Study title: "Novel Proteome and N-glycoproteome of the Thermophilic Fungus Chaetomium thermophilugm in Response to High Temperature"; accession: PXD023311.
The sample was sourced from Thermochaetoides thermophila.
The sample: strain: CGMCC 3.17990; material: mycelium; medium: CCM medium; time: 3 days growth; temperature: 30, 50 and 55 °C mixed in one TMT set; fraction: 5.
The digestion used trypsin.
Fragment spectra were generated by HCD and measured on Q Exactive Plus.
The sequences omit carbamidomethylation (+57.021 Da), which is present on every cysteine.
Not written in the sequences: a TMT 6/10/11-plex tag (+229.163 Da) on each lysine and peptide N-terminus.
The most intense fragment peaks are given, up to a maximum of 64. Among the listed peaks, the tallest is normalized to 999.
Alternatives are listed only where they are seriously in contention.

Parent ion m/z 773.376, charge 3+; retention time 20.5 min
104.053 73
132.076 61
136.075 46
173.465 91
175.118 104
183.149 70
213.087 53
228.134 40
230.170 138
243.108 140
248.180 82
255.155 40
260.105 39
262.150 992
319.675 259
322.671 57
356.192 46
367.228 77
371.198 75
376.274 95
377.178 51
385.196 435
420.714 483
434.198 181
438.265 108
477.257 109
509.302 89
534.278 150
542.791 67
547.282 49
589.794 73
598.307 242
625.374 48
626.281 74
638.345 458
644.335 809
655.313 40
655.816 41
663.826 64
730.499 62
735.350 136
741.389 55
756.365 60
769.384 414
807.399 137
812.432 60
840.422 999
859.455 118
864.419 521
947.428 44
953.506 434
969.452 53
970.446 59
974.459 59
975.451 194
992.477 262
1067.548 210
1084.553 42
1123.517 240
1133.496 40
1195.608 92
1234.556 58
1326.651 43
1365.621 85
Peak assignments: 175.118 is y1, 262.150 is y2, 377.178 is y3, 434.198 is y4, 547.282 is y5, 644.335 is y6, 322.671 is y6++, 807.399 is y7, 864.419 is y8, 992.477 is y9, 1123.517 is y10, 1365.621 is y12, 367.228 is b1, 438.265 is b2, 509.302 is b3, 255.155 is b3++, 638.345 is b4, 319.675 is b4++, 769.384 is b5, 385.196 is b5++, 840.422 is b6, 420.714 is b6++, 953.506 is b7, 477.257 is b7++, 1067.548 is b8, 534.278 is b8++, 1195.608 is b9, 598.307 is b9++, 1326.651 is b10, 663.826 is b10++, 756.365 is b12++, 974.459 is y9-H2O, 975.451 is y9-NH3, 1234.556 is y11-NH3, 589.794 is b9-NH3++, 655.313 is b10-NH3++, 741.389 is a5, 812.432 is a6, 228.134 is internal IN, 243.108 is internal NQ, 260.105 is internal QM, 356.192 is internal INQ, 104.053 is imm(M), 136.075 is imm(Y), 230.170 is intact tag, 655.816 is b10-NH3++ iso1
Best hit: HAAEMAINQMQGYPIGN[Deamidated]SR - high, 99%
Modified residues: deamidation on N17
Formula: C95[13C]4H157N28[15N]O31S2
Calculated mass: 2317.1146 Da
Bonds covered: 18 of 18
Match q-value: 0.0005
Residues the ladder does not order: none